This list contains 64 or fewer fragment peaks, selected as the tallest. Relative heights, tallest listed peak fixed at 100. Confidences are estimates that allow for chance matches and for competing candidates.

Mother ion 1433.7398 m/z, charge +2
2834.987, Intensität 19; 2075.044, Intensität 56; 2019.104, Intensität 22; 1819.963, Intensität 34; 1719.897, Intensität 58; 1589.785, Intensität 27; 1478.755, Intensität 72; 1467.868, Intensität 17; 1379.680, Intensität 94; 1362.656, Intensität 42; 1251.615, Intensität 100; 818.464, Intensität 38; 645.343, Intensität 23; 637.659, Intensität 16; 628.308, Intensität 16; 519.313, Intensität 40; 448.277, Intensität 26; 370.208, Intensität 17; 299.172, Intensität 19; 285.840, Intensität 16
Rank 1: LGQAFQFGAQVIQVQGNFDDALATSLK [strong, 90%]
Calculated monoisotopic mass: 2865.4661 Da; Matched intensity: 76%; Bond coverage: 10 of 26; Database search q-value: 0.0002; Source protein: Threonine synthase (thrC1, A0A060HD60); Protein's organism: Nitrososphaera viennensis; Precursor neutral mass: 2865.465 Da; Residues whose order the peaks leave open: L1-Q3, F5-Q6, F7-V11, I12-Q13, G16-D19, D20-L22, T24-K27
What each peak is: b3+ = 299.172; b4+ = 370.208; y4+ = 448.277; y5+ = 519.313; b6-NH3+ = 628.308; b6+ = 645.343; y8+ = 818.464; y12+ = 1251.615; y13-NH3+ = 1362.656; y13+ = 1379.680; y14+ = 1478.755; y15-NH3+ = 1589.785; y16+ = 1719.897

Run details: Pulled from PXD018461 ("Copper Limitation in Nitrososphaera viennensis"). The sample was taken from Nitrososphaera viennensis EN76. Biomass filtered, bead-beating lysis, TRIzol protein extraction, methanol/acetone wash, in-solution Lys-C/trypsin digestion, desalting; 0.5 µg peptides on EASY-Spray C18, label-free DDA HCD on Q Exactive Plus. For digestion, trypsin was used. Data acquired on Q Exactive Plus. Charge deconvolution was applied to those fragments whose charge was readable.